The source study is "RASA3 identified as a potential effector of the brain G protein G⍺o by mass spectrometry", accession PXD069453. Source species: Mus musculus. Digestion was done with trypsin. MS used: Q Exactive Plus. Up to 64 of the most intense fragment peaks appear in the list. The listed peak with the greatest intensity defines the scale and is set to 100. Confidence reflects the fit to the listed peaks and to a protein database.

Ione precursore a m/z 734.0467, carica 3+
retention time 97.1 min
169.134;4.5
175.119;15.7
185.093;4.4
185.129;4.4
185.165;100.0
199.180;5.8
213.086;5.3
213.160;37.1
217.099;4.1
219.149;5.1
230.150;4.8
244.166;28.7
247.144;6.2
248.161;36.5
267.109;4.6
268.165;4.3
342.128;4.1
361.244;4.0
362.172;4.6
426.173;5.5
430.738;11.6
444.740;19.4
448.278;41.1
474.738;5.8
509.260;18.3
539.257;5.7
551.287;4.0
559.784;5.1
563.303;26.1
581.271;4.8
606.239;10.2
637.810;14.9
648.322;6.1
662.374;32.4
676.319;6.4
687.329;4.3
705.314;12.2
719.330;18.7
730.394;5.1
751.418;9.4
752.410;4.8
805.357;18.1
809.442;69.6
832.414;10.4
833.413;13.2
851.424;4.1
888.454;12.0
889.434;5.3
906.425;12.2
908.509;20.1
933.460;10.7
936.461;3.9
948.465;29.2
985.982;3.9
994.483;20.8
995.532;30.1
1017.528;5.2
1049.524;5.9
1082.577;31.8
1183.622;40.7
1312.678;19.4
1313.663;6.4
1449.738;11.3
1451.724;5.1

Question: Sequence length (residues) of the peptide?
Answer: Number of residues: 20.

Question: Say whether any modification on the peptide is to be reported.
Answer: No, nothing to report.

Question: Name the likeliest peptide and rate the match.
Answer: LVSNHSLHETSSVFVDSLTK (0.99)

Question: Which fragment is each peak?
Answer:
- 185.17: a2
- 213.16: b2
- 219.15: internal-VF-CO
- 230.15: y2-H2O
- 247.14: internal-VF
- 248.16: y2
- 267.11: internal-HE
- 361.24: y3
- 362.17: internal-FVD
- 426.17: internal-SNHS
- 444.74: b8^2+
- 448.28: y4
- 509.26: b9^2+
- 551.29: b5
- 559.78: b10^2+
- 563.30: y5
- 637.81: b12-H2O^2+
- 648.32: y12-NH3^2+
- 662.37: y6
- 751.42: b7
- 809.44: y7
- 908.51: y8
- 985.98: y18-NH3^2+
- 994.48: y18^2+
- 995.53: y9
- 1017.53: b9
- 1082.58: y10
- 1183.62: y11
- 1312.68: y12
- 1449.74: y13

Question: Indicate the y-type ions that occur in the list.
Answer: y2, y3, y4, y5, y6, y7, y8, y9, y10, y11, y12, y13 and y18.